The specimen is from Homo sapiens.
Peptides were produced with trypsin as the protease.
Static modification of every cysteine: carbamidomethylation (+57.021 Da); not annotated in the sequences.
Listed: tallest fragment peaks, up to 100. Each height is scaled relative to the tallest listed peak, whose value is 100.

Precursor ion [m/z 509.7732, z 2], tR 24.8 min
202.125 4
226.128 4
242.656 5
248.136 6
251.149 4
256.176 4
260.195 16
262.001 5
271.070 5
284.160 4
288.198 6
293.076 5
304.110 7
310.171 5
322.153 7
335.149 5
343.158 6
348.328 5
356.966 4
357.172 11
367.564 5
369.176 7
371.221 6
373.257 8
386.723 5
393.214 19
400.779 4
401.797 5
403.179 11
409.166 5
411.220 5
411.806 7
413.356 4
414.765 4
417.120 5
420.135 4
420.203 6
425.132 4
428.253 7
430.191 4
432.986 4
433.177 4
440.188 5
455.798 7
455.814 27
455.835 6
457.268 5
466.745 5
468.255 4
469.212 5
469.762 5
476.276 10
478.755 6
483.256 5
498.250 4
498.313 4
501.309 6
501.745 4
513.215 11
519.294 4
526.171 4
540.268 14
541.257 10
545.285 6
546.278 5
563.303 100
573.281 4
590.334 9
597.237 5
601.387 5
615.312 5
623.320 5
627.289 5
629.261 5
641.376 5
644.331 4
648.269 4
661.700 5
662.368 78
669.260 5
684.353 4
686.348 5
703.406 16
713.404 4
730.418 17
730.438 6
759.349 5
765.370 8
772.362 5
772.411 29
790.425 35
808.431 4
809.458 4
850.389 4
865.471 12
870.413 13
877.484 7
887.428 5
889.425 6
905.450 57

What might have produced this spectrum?
LDQVSSEIK, probability 99%

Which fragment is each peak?
563.303 (y5), 662.368 (y6), 905.450 (y8), 790.425 (y7), 772.411 (y7-H2O), 260.195 (y2), 357.172 (b3), 403.179 (int VSSE), 476.276 (y4), 304.110 (int SSE), 371.221 (y3-H2O), 343.158 (int DQV), 545.285 (y5-H2O), 546.278 (y5-NH3), 759.349 (b7), 430.191 (int DQVS)

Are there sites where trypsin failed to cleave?
The peptide contains none.

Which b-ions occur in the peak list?
b3 and b7.

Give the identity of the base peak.
m/z 563.303 corresponds to y5, i.e. the last 5 residues (SSEIK), charge 1+.